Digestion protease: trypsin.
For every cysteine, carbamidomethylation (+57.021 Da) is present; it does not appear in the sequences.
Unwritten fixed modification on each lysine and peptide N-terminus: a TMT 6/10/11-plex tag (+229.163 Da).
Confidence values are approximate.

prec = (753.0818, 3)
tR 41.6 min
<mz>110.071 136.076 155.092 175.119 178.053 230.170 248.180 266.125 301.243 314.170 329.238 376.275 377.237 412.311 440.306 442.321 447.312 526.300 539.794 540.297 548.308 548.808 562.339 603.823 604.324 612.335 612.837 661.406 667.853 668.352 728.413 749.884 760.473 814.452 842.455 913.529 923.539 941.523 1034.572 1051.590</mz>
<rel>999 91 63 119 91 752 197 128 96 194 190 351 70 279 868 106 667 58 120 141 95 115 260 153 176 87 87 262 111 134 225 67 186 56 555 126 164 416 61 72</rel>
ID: VINGDNVHQQYVVDAK [firm]
Mods: only the fixed ones
Molecular formula: C94[13C]8H163N25[15N]2O30
Calculated monoisotopic mass: 2256.2268 Da
Neutral mass: 2256.224 Da
Identified fragments: y1+ at 376.275; y2+ at 447.312; y3+ at 562.339; y4+ at 661.406; y5+ at 760.473; y6+ at 923.539; y7+ at 1051.590; y7++ at 526.300; b1+ at 329.238; b2+ at 442.321; b5+ at 728.413; b6+ at 842.455; b7+ at 941.523; b8++ at 539.794; b9++ at 603.823; b10++ at 667.853; y7-NH3+ at 1034.572; a1+ at 301.243; a7+ at 913.529; internal HQ at 266.125; internal VVD at 314.170; H immonium at 110.071; Y immonium at 136.076; whole tag at 230.170; b8++ M+1 at 540.297; b9++ M+1 at 604.324; b10++ M+1 at 668.352